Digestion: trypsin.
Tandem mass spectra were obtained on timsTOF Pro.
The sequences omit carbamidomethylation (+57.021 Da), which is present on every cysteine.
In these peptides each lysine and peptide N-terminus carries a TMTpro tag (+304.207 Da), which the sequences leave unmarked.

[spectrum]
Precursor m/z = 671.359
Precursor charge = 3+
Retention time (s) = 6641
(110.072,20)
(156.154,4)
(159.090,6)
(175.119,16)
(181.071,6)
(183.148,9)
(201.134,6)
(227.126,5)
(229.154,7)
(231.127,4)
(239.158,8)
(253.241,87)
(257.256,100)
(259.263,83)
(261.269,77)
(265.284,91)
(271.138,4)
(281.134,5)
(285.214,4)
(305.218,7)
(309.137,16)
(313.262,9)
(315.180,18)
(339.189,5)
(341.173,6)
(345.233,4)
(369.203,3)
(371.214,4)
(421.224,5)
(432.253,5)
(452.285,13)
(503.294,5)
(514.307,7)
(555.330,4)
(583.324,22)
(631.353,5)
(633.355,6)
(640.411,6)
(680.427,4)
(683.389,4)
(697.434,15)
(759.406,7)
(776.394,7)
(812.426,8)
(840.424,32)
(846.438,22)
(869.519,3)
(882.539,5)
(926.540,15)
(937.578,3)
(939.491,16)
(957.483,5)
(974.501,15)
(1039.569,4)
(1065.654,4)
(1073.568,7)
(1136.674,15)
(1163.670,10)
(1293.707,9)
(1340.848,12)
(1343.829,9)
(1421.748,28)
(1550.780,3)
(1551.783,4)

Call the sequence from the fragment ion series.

The neutral mass of the precursor (m/z 671.359, 3+) is 2011.055 Da.

y series, C-terminal end first, starting from the mass of water plus a proton (19.018):
y1 175.119: +156.101 = R
y? 432.253: +257.134 = a gap (could be A + W, or R + T, in either order)
y? 503.294: +71.041 = A
y? 631.353: +128.059 = Q
y? 759.406: +128.053 = Q
y? 846.438: +87.032 = S
y? 974.501: +128.063 = Q
y? 1073.568: +99.067 = V
MH+ minus the last y ion: 938.49 = unidentified residues

From the N-terminus, the b series, with one proton (1.007) as its origin:
b1 452.285: +451.278 = F with the terminal +304.21
b2 583.324: +131.039 = M
b4 840.424: +257.100 = a gap (could be A + W, or C(+57.02) + P, or E + Q, in either order)
b5 939.491: +99.067 = V

The steps fix FM<257.100>VVQSQQA<257.134>R, where a mass stands for residues that they leave open.

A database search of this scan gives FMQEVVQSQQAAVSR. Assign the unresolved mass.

QE accounts for the 257.100 gap (calc. 257.101).
AVS accounts for the 257.134 gap (calc. 257.138).
Peptide mass: 2011.048 Da (calculated).

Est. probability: 0.99
Ion assignments: 175.119 [y1]; 432.253 [y4]; 452.285 [b1]; 503.294 [y5]; 555.330 [a2]; 583.324 [b2]; 631.353 [y6]; 683.389 [a3]; 759.406 [y7]; 812.426 [a4]; 840.424 [b4]; 846.438 [y8]; 939.491 [b5]; 957.483 [y9-NH3]; 974.501 [y9]; 1073.568 [y10]